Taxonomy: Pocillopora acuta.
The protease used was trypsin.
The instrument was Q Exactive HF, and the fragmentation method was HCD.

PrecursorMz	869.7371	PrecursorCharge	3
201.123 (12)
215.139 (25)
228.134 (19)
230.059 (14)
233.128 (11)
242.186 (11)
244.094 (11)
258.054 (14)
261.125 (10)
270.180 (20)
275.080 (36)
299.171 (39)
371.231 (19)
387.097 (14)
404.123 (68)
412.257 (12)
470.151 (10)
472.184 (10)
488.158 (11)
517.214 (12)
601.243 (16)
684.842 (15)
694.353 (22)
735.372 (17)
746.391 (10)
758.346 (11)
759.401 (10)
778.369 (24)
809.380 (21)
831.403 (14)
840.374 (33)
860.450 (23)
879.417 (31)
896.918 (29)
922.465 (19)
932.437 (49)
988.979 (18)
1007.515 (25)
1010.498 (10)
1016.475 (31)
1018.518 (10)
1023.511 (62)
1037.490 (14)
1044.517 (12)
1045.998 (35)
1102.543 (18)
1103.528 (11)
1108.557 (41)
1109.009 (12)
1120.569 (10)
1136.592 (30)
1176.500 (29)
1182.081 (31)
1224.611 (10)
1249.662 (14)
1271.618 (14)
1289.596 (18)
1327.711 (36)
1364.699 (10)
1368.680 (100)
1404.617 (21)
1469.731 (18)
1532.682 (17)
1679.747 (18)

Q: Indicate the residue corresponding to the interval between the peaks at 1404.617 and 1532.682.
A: gap=128.065; residue=glutamine (Q); residue mass=128.059

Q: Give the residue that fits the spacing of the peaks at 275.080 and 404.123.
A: Taking the difference yields 129.043, in agreement with glutamate (E), residue mass 129.043.

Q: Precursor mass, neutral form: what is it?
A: (m/z − 1.00728) × 3 = 2606.189 Da.

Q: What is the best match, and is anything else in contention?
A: {"C(cam)NEINLALFQDLC(cam)HTSSEQTAR": "near certain, 99%"}

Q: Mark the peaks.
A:
258.054 → b2-NH3
275.080 → b2
299.171 → int NLA
387.097 → b3-NH3
404.123 → b3
412.257 → int INLA
778.369 → y7
840.374 → y14 2+
879.417 → y8
896.918 → y15 2+
932.437 → y16 2+
988.979 → y17 2+
1016.475 → y9
1037.490 → y18-NH3 2+
1045.998 → y18 2+
1102.543 → y19 2+
1176.500 → y10
1289.596 → y11
1404.617 → y12
1532.682 → y13
1679.747 → y14

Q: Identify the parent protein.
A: Uncharacterized protein (PMEA_00011972, A0AAU9WTH3, Pocillopora meandrina), residues 180 to 201.

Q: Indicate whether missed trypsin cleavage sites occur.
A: None.